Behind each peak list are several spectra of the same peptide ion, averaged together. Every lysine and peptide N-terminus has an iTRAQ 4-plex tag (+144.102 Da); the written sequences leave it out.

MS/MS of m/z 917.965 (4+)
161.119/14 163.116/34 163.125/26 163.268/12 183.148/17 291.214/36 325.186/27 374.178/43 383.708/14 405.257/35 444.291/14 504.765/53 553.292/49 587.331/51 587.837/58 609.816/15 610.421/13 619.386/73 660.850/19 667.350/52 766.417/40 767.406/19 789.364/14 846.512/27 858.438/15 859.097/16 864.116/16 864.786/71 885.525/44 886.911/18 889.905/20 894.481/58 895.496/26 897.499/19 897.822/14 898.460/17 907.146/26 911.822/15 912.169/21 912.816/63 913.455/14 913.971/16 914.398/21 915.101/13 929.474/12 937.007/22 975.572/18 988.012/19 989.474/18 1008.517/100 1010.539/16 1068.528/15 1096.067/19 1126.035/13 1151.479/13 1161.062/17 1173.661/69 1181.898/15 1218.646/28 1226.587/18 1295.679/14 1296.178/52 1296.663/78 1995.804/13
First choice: NDPPVVQNPINM[Oxidation]DTTPVQLDM[Oxidation]PTENITINK
Certainty: 90%
Modifications: oxidation on M12 and oxidation on M21 | Elemental formula: C151[13C]6H258N40[15N]2O54S2 | Calculated mass: 3667.8317 Da | Order not fixed by the main ion series: N1-D2, P3-V5, P9-I10, N11-D20, P22-E24, N25-I26, T27-I28
Peak labels:
| m/z | ion |
|---|---|
| 291.214 | y_1 |
| 405.257 | y_2 |
| 619.386 | y_4 |
| 846.512 | y_6 |
| 1173.661 | y_9 |
| 587.331 | y_9++ |
| 660.850 | y_10++ |
| 374.178 | b_2 |
| 667.350 | b_5 |
| 766.417 | b_6 |
| 894.481 | b_7 |
| 1008.517 | b_8 |
| 1218.646 | b_10 |
| 913.455 | precursor-H2O++++ |
| 325.186 | internal-NPI |
| 553.292 | internal-PVQLD |
| 587.837 | y_9++ M+1 |
| 895.496 | b_7 M+1 |

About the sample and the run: The sample was sourced from Plasmodium falciparum. These are HCD spectra.